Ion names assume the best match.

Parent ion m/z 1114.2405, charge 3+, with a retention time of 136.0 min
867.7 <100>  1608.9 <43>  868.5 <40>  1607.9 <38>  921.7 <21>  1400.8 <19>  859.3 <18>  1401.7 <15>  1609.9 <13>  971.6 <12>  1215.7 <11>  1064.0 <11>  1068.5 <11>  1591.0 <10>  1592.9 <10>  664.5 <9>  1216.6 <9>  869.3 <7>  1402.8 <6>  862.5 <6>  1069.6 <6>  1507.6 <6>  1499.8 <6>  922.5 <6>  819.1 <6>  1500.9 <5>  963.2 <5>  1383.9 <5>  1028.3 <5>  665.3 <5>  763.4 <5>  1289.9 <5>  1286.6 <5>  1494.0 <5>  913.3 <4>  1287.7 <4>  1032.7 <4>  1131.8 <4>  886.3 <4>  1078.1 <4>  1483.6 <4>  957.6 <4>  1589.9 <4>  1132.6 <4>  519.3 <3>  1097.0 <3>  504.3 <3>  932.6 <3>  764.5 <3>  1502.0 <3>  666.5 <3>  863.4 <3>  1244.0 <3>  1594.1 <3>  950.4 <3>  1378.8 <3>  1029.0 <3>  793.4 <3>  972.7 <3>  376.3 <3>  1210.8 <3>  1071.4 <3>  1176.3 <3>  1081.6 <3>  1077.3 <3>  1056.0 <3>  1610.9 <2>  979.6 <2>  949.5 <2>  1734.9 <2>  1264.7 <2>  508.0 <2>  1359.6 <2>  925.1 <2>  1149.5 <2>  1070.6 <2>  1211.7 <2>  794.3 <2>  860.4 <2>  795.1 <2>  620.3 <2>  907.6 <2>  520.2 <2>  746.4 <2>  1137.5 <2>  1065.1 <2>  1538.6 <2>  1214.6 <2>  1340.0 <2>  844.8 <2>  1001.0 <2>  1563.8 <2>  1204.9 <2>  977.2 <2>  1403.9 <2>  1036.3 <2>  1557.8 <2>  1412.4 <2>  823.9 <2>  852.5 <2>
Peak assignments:
y(1): 376.3
y(2): 504.3
y(4): 793.4
y(6): 1068.5
y(7): 1215.7
y(8): 1286.6
y(9): 1400.8
y(10): 1499.8
y(11)^2: 819.1
y(12)^2: 867.7
y(13)^2: 925.1
b(6): 862.5
b(13): 1607.9
b(17)^2: 1028.3
b(18)^2: 1064.0
b(20)^2: 1210.8
y(12)-17^2: 859.3
b(8)-18: 1032.7
b(9)-18: 1131.8
y(3) or b(4): 664.5
b(6) M+1: 863.4
y(6) M+1: 1069.6
b(9)-18 M+1: 1132.6
y(7) M+1: 1216.6
y(8) M+1: 1287.7
y(9) M+1: 1401.7
y(10) M+1: 1500.9
b(13) M+1: 1608.9
Possible sequences: {"(+229.16)-VSTFVVSTVNTQDPHVNAFFQEC(+57.02)QK(+229.16)": "99%"}
Modified residues: a TMT 6/10/11-plex tag on the N-terminus, carbamidomethylation on C23 and a TMT 6/10/11-plex tag on K25
Formula: C143[13C]8H232N36[15N]2O45S
Calculated monoisotopic mass: 3339.6964 Da
Error: +1.0 ppm
Backbone bonds with an ion: 13 of 24
Source protein: Dedicator of cytokinesis protein 10 (DOCK10, Q96BY6)
Neutral mass: 3339.700 Da
Order not fixed by the main ion series: V1-V6, S7-Q12, E22-C23

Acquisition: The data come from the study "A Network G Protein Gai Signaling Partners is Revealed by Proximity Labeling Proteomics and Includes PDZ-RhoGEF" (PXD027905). Organism(s): Homo sapiens. The protein sample was treated with trypsin for digestion. Measured on Orbitrap Fusion (CID). Fragment tolerance: 0.5 m/z.